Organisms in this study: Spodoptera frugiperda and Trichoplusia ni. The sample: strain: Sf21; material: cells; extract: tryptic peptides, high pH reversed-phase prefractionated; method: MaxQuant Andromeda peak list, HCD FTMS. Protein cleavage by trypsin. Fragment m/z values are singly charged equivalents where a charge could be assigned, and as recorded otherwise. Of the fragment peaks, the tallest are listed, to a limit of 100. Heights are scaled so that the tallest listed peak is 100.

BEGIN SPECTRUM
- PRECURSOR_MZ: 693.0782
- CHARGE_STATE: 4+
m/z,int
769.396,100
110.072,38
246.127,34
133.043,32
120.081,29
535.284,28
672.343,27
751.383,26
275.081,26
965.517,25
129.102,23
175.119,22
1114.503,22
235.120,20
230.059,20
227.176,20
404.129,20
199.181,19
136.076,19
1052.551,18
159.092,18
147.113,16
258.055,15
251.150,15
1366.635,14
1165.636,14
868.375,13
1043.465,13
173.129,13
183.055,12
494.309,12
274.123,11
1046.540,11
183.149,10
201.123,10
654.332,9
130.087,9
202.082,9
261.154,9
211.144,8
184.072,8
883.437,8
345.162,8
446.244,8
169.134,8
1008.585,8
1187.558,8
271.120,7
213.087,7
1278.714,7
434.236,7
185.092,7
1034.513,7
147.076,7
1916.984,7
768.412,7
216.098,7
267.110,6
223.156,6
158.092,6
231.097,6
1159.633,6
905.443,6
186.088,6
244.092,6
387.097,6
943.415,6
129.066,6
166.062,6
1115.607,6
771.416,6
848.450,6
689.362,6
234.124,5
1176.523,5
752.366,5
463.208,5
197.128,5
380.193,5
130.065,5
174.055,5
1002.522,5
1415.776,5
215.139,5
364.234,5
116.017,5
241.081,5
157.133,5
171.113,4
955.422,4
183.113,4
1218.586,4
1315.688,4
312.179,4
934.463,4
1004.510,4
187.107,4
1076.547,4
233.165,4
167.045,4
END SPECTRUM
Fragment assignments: 175.119 [y1 +R] | 434.236 [y4 +STA] | 535.284 [y5 +T] | 672.343 [y6 +H] | 769.396 [y7 +P] | 965.517 [y9 +PV] | 1052.551 [y10 +S] | 1165.636 [y11 +L] | 1278.714 [y12 +L] | 1415.776 [y13 +H] | 1916.984 [y18] | 275.081 [b2 +C(cam)N] | 158.092 [y1-NH3] | 654.332 [y6-H2O] | 751.383 [y7-H2O] | 752.366 [y7-NH3] | 258.055 [b2-NH3] | 387.097 [b3-NH3] | 133.043 [a1] | 169.134 [int PV-CO] | 173.129 [int LS-CO] | 183.113 [int LS-H2O] | 184.072 [int SN-H2O] | 185.092 [int SP] | 197.128 [int PV] | 199.181 [int LL-CO] | 201.123 [int LS] | 202.082 [int SN] | 213.087 [int ET-H2O] | 216.098 [int NE-CO] | 223.156 [int LH-CO] | 227.176 [int LL] | 231.097 [int ET] | 235.120 [int PH] | 244.092 [int NE] | 251.150 [int LH] | 364.234 [int LHL] | 110.072 [imm H] | 120.081 [imm F]
Best match: C(cam)NETSNFDDSALHLLSPVPHTSTAR (confident, 99%)
Mods: carbamidomethylation on C1
Monoisotopic mass: 2768.2824 Da
Share of listed intensity explained: 54%
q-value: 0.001
Order not shown by the fragments: C1-N2, E3-F7, D8-L12, P17-V18, S22-A24